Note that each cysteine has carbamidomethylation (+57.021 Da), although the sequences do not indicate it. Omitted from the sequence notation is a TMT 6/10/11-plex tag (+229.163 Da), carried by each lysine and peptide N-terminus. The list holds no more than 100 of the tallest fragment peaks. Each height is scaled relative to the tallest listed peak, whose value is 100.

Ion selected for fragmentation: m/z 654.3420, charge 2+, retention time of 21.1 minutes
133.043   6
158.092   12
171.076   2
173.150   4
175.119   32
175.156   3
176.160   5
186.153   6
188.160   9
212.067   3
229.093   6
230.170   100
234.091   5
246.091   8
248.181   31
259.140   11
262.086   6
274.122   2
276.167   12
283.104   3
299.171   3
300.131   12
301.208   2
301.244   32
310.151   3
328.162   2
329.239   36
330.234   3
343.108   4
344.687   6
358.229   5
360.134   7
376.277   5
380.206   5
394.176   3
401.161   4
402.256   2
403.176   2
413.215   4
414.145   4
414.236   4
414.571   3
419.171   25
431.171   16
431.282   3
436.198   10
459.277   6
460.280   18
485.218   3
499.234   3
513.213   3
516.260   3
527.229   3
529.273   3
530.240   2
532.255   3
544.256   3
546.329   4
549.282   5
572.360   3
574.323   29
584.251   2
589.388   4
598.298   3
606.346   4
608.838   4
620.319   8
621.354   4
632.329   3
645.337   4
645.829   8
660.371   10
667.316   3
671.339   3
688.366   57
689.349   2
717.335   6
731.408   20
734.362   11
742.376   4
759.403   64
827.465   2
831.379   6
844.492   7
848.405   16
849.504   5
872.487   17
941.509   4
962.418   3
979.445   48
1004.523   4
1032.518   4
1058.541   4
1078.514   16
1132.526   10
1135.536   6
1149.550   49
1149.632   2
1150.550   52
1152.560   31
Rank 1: VMNNAICTR (firm)
Modified residues: only the fixed ones
Chemical formula: C50[13C]4H95N16[15N]O16S2
Calculated monoisotopic mass: 1306.6689 Da
Cleavages seen: 8 of 8
Precursor neutral mass: 1306.669 Da
Stretches of unproven order: none
Ions assigned: 133.04 Imm-C(cam) | 158.09 y1-NH3 | 175.12 y1 | 229.09 internal NN | 230.17 intact tag | 234.09 internal CT-CO | 246.09 internal MN | 259.14 y2-NH3 | 262.09 internal CT | 274.12 internal IC | 276.17 y2 | 299.17 internal NAI | 300.13 internal NNA | 301.24 a1 | 329.24 b1 | 360.13 internal MNN | 413.22 internal NNAI | 419.17 y3-NH3 | 431.17 internal MNNA | 436.20 y3 | 460.28 b2 | 532.26 y4-NH3 | 546.33 a3 | 549.28 y4 | 574.32 b3 | 620.32 y5 | 645.34 prec-H2O(2+) | 645.83 prec-NH3(2+) | 660.37 a4 | 671.34 b4-NH3 | 688.37 b4 | 717.34 y6-NH3 | 731.41 a5 | 734.36 y6 | 742.38 b5-NH3 | 759.40 b5 | 831.38 y7-NH3 | 844.49 a6 | 848.41 y7 | 872.49 b6 | 962.42 y8-NH3 | 979.45 y8 | 1004.52 a7 | 1032.52 b7

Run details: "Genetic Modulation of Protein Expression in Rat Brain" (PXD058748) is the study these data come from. The sample derives from Rattus norvegicus. The sample: material: whole brain. Peptides were generated by digestion with trypsin. Data were collected with HCD fragmentation on Orbitrap Fusion.